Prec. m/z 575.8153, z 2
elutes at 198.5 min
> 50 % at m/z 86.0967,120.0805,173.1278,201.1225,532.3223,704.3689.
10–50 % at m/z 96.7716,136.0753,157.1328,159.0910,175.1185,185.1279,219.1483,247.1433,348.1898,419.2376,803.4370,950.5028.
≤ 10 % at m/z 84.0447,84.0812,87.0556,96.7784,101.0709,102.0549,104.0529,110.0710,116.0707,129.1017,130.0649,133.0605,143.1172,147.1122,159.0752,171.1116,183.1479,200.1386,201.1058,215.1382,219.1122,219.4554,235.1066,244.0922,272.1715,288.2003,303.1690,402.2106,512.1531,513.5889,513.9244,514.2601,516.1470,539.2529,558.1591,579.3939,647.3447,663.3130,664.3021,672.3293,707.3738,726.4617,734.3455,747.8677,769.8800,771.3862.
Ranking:
#1 SIFVGN[Deamidated]LPFR: high, 99%
PTMs: deamidation on N6; Molecular formula: C55H83N13O14; Calculated monoisotopic mass: 1149.6182 Da; Mass error: -1.9 ppm; Matched intensity: 71%; Neutral mass: 1149.616 Da
Annotated peaks: y1 = 175.1185, y3 = 419.2376, y4 = 532.3223, y5 = 647.3447, y6 = 704.3689, y7 = 803.4370, y8 = 950.5028, b2 = 201.1225, b3 = 348.1898, y3-NH3 = 402.2106, a2 = 173.1278, int(FV-CO) = 219.1483, int(FV) = 247.1433, immonium L/I = 86.0967, immonium F = 120.0805

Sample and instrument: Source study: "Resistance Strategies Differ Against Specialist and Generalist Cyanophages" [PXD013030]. Sample details: organism: Synechococcus; treatment: cyanophage infection. The proteins were cleaved with trypsin. These are HCD spectra acquired on Q Exactive.